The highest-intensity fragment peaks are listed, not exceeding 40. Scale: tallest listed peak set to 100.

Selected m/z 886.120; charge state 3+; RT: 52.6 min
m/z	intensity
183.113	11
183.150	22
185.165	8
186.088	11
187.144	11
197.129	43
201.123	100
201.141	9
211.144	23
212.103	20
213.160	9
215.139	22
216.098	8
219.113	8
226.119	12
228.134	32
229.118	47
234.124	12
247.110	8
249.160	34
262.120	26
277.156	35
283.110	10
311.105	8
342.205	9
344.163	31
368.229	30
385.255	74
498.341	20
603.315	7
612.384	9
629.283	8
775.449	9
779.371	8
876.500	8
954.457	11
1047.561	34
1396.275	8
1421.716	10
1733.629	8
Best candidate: DLLNFTGTIPVM(+15.99)YQGNTYNIPIR
ID confidence: 90%
Molecular formula: C120H186N30O36S; Theoretical neutral mass: 2655.3367 Da; Bonds covered: 9 of 22; From protein: Ubiquitin-conjugating enzyme E2 variant 3 (UEVLD, Q8IX04); Precursor neutral mass: 2655.338 Da; Residues whose order the peaks leave open: D1-L2, N4-F5, T6-Q14, G15-N16, P21-R23
Peaks accounted for:
- 183.150: int. IP-CO
- 186.088: int. QG
- 187.144: int. TI-CO
- 197.129: int. PV
- 201.123: a_2
- 211.144: int. IP
- 215.139: int. TI
- 216.098: int. NT
- 228.134: int. LN
- 229.118: b_2
- 234.124: int. NF-CO
- 247.110: int. VM(+15.99)
- 262.120: int. NF
- 283.110: int. M(+15.99)Y-CO
- 311.105: int. M(+15.99)Y
- 342.205: b_3
- 344.163: int. PVM(+15.99)
- 368.229: y_3-NH3
- 385.255: y_3
- 498.341: y_4
- 603.315: b_5
- 612.384: y_5
- 775.449: y_6
- 876.500: y_7
- 1047.561: y_9
- 1421.716: y_12-CH4SO

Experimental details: Species of origin: Homo sapiens. Recorded for this sample: material: urinary exosomes. Digest: trypsin. Fragmentation used: HCD.